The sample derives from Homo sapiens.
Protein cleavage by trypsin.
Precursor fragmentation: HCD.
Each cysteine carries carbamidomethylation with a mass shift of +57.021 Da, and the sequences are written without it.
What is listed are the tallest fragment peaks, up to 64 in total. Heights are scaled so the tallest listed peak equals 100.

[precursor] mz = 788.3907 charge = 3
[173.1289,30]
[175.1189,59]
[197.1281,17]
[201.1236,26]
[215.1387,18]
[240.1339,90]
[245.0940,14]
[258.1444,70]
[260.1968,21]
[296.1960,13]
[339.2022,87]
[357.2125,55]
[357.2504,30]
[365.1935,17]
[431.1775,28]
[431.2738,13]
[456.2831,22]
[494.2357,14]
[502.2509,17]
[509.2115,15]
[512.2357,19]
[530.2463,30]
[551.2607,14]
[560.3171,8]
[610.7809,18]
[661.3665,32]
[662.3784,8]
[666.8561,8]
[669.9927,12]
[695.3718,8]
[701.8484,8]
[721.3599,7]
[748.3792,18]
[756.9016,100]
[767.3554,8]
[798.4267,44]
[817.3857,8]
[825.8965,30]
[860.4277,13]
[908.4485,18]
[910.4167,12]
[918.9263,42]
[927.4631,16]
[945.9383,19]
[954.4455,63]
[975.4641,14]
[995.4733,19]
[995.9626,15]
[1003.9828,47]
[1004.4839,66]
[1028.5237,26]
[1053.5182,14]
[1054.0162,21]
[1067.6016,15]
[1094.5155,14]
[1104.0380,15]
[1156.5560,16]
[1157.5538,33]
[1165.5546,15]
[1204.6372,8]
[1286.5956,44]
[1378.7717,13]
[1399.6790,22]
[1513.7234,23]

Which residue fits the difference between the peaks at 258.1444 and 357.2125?
The residue matching the gap of 99.0681 is valine (V), residue mass 99.0684.

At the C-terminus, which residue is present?
It is arginine (R).

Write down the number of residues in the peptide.
Length: 20 residues.

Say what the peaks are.
175.1189 y1 +R; 431.2738 y3 +QK; 560.3171 y4 +E; 661.3665 y5 +T; 798.4267 y6 +H; 927.4631 y7 +E; 1157.5538 y9 +ET; 1286.5956 y10 +E; 1399.6790 y11 +I; 1513.7234 y12 +N; 825.8965 y13^2+ +H; 918.9263 y15^2+ +GE; 954.4455 y16^2+ +A; 1003.9828 y17^2+ +V; 1053.5182 y18^2+ +V; 1104.0380 y19^2+ +T; 258.1444 b2 +[Carbamyl]-IT; 357.2125 b3 +V; 456.2831 b4 +V; 817.3857 y13-NH3^2+; 910.4167 y15-NH3^2+; 945.9383 y16-NH3^2+; 995.4733 y17-NH3^2+; 240.1339 b2-H2O; 339.2022 b3-H2O; 695.3718 b7-H2O; 173.1289 TV-CO internal; 201.1236 TV internal; 365.1935 HNI internal; 494.2357 EHNI internal; 1004.4839 y17^2+ M+1; 1054.0162 y18^2+ M+1

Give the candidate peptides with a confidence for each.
{"[Carbamyl]-ITVVAGEHNIEETEHTEQKR": 0.99}